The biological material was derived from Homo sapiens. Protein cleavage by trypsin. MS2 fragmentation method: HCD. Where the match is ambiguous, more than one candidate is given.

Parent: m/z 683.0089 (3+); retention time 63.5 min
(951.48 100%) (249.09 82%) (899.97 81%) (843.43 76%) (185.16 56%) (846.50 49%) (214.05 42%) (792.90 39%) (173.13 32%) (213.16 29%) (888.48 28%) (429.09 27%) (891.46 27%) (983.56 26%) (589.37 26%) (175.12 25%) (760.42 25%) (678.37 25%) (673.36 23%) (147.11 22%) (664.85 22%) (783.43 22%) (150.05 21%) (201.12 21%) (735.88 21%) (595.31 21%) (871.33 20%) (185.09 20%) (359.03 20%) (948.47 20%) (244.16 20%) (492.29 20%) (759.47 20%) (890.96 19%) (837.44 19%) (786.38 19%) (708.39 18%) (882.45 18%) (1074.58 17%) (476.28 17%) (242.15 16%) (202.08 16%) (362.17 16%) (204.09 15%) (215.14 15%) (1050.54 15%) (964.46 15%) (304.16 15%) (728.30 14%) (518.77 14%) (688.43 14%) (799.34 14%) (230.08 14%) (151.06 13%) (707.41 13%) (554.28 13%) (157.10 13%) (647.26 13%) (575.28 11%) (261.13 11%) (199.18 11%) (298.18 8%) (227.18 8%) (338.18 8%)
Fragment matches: 175.12 y1 +R | 476.28 y4 +STI | 589.37 y5 +L | 688.43 y6 +V | 759.47 y7 +A | 846.50 y8 +S | 983.56 y9 +H | 492.29 y9++ | 678.37 y13++ | 735.88 y14++ +D | 792.90 y15++ +N | 843.43 y16++ +T | 899.97 y17++ +L | 249.09 b2 +TM(+15.99) | 362.17 b3 +L | 890.96 y17-H2O++ | 891.46 y17-NH3++ | 185.09 b2-CH4SO | 298.18 b3-CH4SO | 338.18 internal IHS
Ranked matches:
1. TM(+15.99)LTNDGSDIHSAVLSTIR (99%)
Theoretical neutral mass: 2046.0052 Da
Share of listed intensity explained: 40%
Cleavages seen: 12 of 18
Protein: Phosphorylase b kinase regulatory subunit alpha, liver isoform (PHKA2, P46019)
Protein's organism: Homo sapiens
Measured neutral mass: 2046.005 Da
Residues the ladder does not order: T1-M2, G7-I10, S16-I18